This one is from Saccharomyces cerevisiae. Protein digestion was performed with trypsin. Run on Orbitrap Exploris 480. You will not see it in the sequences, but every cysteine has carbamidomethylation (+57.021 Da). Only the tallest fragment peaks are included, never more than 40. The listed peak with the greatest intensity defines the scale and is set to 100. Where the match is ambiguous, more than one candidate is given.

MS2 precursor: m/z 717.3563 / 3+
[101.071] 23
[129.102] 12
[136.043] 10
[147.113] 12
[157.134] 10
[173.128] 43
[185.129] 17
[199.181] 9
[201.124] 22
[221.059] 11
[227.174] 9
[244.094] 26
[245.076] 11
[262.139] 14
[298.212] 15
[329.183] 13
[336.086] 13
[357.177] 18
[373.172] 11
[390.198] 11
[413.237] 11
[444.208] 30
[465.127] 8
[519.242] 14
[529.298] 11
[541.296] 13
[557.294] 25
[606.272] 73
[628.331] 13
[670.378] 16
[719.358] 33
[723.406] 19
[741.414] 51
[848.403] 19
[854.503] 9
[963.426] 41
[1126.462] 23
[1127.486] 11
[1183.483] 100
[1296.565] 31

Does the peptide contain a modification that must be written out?
Yes. To be listed: dioxidation on M11.

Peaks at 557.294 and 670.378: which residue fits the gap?
The spacing comes out at 113.084. That corresponds to leucine or isoleucine (L/I), residue mass 113.084.

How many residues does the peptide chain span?
Length: 19 residues.

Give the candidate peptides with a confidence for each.
SLQDIIAILGM[+31.9898]DELSEQDK [0.90]

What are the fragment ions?
147.113 -> y(1) +K; 262.139 -> y(2) +D; 390.198 -> y(3) +Q; 519.242 -> y(4) +E; 606.272 -> y(5) +S; 719.358 -> y(6) +L; 848.403 -> y(7) +E; 963.426 -> y(8) +D; 1126.462 -> y(9) +M[+31.9898]; 1183.483 -> y(10) +G; 1296.565 -> y(11) +L; 201.124 -> b(2) +SL; 329.183 -> b(3) +Q; 444.208 -> b(4) +D; 557.294 -> b(5) +I; 670.378 -> b(6) +I; 741.414 -> b(7) +A; 854.503 -> b(8) +I; 129.102 -> y(1)-18; 373.172 -> y(3)-17; 723.406 -> b(7)-18; 173.128 -> a(2); 529.298 -> a(5); 157.134 -> internal-IA-28; 185.129 -> internal-IA; 199.181 -> internal-II-28; 221.059 -> internal-GM[+31.9898]; 227.174 -> internal-II; 244.094 -> internal-QD; 245.076 -> internal-DE; 298.212 -> internal-IIA; 336.086 -> internal-GM[+31.9898]D; 357.177 -> internal-LQD; 465.127 -> internal-GM[+31.9898]DE; 101.071 -> immonium Q